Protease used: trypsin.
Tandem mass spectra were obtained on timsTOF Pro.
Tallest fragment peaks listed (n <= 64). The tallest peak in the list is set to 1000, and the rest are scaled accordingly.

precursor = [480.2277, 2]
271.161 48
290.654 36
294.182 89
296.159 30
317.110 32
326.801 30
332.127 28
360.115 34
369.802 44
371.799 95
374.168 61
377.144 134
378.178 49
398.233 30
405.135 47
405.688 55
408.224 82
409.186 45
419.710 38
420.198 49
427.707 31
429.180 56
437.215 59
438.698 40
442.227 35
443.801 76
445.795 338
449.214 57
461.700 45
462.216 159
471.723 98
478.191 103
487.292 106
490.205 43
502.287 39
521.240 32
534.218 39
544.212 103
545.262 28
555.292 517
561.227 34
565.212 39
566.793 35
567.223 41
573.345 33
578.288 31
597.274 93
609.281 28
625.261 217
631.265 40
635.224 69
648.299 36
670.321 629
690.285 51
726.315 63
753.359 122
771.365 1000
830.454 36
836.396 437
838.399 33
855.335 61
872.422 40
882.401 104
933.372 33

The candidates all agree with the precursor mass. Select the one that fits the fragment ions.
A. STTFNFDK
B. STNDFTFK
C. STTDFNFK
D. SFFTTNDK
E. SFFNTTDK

Chosen: C (STTDFNFK).

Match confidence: confident
Peak identities:
mz,ion
294.182,y2
408.224,y3
555.292,y4
670.321,y5
771.365,y6
872.422,y7
753.359,y6-H2O
427.707,y7-H2O^2
534.218,b5-H2O
377.144,internal-DFN
409.186,internal-FNF
478.191,internal-TDFN